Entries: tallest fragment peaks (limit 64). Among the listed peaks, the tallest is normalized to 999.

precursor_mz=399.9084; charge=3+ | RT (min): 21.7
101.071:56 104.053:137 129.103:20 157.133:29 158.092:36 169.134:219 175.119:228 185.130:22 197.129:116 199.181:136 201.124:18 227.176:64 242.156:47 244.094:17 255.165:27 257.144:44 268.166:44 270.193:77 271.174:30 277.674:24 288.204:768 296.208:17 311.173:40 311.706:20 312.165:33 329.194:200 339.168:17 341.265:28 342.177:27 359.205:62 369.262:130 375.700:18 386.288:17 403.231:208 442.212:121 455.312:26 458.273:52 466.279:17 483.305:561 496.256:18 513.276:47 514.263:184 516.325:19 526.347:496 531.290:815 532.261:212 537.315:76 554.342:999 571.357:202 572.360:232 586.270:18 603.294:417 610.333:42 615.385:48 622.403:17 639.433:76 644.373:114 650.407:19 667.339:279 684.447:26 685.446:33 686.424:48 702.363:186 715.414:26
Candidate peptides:
#1 RLVNALQDIR	near certain
Modified residues: none
Chemical formula: C51H92N18O15
Mass error: +3.7 ppm
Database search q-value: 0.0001
Organism: Methanococcus maripaludis
Measured neutral mass: 1196.703 Da
Fragment matches: immonium Q 101.071; internal AL-CO 157.133; y1-NH3 158.092; y1 175.119; internal AL 185.130; b4++ 242.156; internal QD 244.094; y4-H2O++ 257.144; b2 270.193; y2-NH3 271.174; b5++ 277.674; y2 288.204; a3 341.265; b3 369.262; y3 403.231; a4 455.312; b4-NH3 466.279; b4 483.305; y4-H2O 513.276; y4-NH3 514.263; a5 526.347; y4 531.290; b5-NH3 537.315; b5 554.342; y5 644.373; y6 715.414

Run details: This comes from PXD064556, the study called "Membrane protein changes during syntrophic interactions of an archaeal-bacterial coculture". The study's record names Nitratidesulfovibrio vulgaris str. Hildenborough and Methanococcus maripaludis S2. Sample details: treatment: monoculture; material: whole cells; medium: CCMA medium, anaerobic, 37 °C; time: stationary phase. Digestion enzyme: trypsin. The spectra come from Orbitrap Exploris 480, and fragmentation was by HCD.